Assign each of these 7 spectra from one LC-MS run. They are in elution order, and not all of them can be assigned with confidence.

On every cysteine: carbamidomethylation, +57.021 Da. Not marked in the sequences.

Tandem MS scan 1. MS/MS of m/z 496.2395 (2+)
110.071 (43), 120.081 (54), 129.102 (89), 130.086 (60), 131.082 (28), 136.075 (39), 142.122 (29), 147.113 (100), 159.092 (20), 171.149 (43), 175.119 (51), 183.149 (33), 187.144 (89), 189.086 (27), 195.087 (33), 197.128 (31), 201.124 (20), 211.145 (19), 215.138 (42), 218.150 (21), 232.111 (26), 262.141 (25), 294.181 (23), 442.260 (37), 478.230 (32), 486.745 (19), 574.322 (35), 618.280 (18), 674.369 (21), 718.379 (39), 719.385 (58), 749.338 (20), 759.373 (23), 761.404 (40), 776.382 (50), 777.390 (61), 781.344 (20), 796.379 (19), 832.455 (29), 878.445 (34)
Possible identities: unidentified

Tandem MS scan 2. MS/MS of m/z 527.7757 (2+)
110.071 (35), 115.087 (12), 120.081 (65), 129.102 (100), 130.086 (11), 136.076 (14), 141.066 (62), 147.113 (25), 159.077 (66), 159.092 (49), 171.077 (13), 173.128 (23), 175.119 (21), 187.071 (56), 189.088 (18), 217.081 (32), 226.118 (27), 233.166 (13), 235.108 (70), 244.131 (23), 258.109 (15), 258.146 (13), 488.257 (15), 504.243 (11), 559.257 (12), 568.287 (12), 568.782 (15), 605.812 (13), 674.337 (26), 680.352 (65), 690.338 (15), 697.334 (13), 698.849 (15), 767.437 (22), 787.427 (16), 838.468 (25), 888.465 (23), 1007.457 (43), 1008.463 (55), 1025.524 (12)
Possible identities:
#1 TDASFTATLK, moderate, 70%
Peak identities: [(120.081, "F immonium"), (129.102, "y1-H2O"), (130.086, "y1-NH3"), (147.113, "y1"), (189.088, "a2"), (217.081, "b2"), (767.437, "y7"), (838.468, "y8")]
Apparently also in the isolation window: GEWGQHTLWQQGR/3 at m/z 528.26, with y1 175.119, b2 187.071, y4 488.257, y5 674.337, y7 888.465, y8 1025.524

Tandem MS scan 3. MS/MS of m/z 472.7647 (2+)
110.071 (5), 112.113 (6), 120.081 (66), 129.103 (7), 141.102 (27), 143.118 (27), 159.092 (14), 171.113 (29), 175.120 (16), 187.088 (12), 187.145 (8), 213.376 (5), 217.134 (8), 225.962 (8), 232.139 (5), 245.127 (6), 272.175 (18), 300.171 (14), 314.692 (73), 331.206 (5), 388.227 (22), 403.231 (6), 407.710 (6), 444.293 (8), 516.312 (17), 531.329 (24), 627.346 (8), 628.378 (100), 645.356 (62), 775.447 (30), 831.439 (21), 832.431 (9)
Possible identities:
#1 LWELLDR, low, 45%
#2 LWEILDR, low, 45%
The sequence fits with Ile and with Leu.
Peak identities (best match): [(159.092, "W immonium"), (175.120, "y1"), (272.175, "a2"), (300.171, "b2"), (403.231, "y3"), (407.710, "y6-NH3++"), (516.312, "y4"), (627.346, "y5-H2O"), (645.356, "y5"), (831.439, "y6")]

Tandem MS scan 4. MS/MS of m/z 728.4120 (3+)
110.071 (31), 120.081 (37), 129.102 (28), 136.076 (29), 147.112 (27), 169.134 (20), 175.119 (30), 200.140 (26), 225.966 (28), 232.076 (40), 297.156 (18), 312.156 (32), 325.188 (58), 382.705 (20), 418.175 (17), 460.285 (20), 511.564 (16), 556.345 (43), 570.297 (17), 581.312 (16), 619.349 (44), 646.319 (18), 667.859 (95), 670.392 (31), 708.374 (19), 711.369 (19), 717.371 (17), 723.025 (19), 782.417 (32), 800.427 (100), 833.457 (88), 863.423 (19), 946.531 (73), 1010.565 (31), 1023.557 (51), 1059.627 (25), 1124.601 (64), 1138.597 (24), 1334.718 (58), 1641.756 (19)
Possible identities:
#1 RLEVNTSPLNIIYNPQAIK, high, 90%
Peak identities: [(129.102, "y1-H2O"), (136.076, "Y immonium"), (147.112, "y1"), (297.156, "internal PQA"), (325.188, "internal PLN"), (556.345, "y5"), (619.349, "b11++"), (670.392, "y6"), (782.417, "b7-H2O"), (800.427, "b7"), (833.457, "y7"), (946.531, "y8"), (1010.565, "b9"), (1059.627, "y9"), (1124.601, "b10")]

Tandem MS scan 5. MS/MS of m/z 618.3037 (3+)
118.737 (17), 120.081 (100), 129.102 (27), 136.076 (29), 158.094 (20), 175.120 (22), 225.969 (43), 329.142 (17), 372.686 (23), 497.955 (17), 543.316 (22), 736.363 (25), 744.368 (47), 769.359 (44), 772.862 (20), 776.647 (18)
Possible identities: unknown

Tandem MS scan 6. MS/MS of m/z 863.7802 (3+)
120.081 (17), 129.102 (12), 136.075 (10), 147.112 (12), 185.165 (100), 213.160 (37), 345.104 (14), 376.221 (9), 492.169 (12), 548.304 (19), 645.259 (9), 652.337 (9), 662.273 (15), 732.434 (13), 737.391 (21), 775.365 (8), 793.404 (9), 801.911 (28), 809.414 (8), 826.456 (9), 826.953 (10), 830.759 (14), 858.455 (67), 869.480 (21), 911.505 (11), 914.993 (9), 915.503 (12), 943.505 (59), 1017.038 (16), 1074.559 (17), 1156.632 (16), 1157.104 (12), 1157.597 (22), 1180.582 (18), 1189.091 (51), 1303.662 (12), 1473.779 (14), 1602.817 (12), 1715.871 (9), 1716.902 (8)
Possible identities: no confident match
Several fragments fit a peptide of similar m/z: VINDNFGIIEGLM(ox)STVHAITATQK/3 at m/z 863.45, with y1 147.112, b2 213.160, y3 376.221, y5 548.304, y8 869.480, y11 1156.632, y12 1303.662, y14 1473.779, y15 1602.817

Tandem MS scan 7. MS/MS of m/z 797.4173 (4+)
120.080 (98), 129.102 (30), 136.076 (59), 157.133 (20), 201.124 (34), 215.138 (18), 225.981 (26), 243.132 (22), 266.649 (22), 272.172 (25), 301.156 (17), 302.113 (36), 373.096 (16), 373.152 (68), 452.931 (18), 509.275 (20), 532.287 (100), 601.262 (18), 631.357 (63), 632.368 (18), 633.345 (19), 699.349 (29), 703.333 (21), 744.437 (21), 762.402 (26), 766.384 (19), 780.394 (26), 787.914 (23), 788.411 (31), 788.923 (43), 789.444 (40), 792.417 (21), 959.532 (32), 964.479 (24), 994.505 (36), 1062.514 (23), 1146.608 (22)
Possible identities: no peptide assigned

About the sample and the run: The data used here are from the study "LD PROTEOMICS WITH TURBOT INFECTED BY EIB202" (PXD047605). Taxonomy: Scophthalmus maximus. Recorded for this sample: material: liver lipid droplets; time: 48 hours post-injection; treatment: PBS injection (control). Proteins were digested with trypsin. Instrument = Q Exactive HF; fragmentation = HCD.